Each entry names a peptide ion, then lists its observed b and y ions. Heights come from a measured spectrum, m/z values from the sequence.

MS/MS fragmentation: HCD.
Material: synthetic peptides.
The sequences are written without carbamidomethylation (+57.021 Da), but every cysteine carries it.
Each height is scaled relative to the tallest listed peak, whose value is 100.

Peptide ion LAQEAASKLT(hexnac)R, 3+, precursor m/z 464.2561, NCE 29
175.12 8 y(1)
185.13 69 b(2)
313.19 15 b(3)
439.75 3 y(6)++
442.23 3 b(4)
475.27 21 y(7)++
479.25 4 y(2)
513.27 3 b(5)
539.79 26 y(8)++
592.33 14 y(3)
603.82 66 y(9)++
639.34 100 y(10)++
720.43 7 y(4)
807.46 21 y(5)
878.49 15 y(6)
949.53 27 y(7)
1078.57 17 y(8)

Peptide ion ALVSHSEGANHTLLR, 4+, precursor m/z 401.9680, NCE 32
175.12 43 y(1)
185.13 30 b(2)
288.20 14 y(2)
320.20 23 y(5)++
377.22 7 y(6)++
401.29 52 y(3)
412.21 31 y(11)+++
412.74 2 y(7)++
441.23 28 y(12)+++
474.25 9 y(13)+++
502.33 100 y(4)
505.77 10 y(9)++
511.94 3 y(14)+++
549.29 51 y(10)++
617.82 17 y(11)++
639.39 22 y(5)
661.33 14 y(12)++
710.87 2 y(13)++
753.44 13 y(6)
824.47 5 y(7)
881.50 22 y(8)
1010.54 11 y(9)
1097.57 26 y(10)

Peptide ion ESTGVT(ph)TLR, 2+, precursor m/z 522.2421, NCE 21
175.12 18 y(1)
217.08 16 b(2)
288.20 15 y(2)
318.13 4 b(3)
335.17 3 y(5)++
363.68 20 y(6)++
375.15 2 b(4)
389.25 17 y(3)
414.20 100 y(7)++
457.72 11 y(8)++
474.22 7 b(5)
570.26 99 y(4)
669.33 20 y(5)
726.35 58 y(6)
827.40 36 y(7)
914.43 3 y(8)

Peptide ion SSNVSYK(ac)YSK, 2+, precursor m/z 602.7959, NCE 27
147.11 6 y(1)
175.07 8 b(2)
234.14 6 y(2)
289.11 22 b(3)
388.18 10 b(4)
397.21 12 y(3)
475.21 1 b(5)
515.76 1 y(8)++
567.31 10 y(4)
730.38 22 y(5)
817.41 100 y(6)
916.48 33 y(7)
1030.52 16 y(8)

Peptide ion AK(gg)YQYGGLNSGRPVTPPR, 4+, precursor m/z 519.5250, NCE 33
175.12 6 y(1)
272.17 2 y(2)
314.18 8 b(2)
369.22 7 y(3)
440.26 10 y(8)++
470.27 3 y(4)
477.25 6 b(3)
483.78 32 y(9)++
540.80 100 y(10)++
597.34 12 y(11)++
605.30 12 b(4)
625.85 39 y(12)++
654.36 73 y(13)++
666.39 14 y(6)
735.89 27 y(14)++
799.92 2 y(15)++
882.41 14 b(7)
995.49 2 b(8)

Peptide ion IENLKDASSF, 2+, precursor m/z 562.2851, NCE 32
166.09 100 y(1)
243.13 66 b(2)
253.12 40 y(2)
357.18 42 b(3)
470.26 13 b(4)
654.31 43 y(6)
767.39 17 y(7)
871.45 8 b(8)
881.44 59 y(8)
1010.48 27 y(9)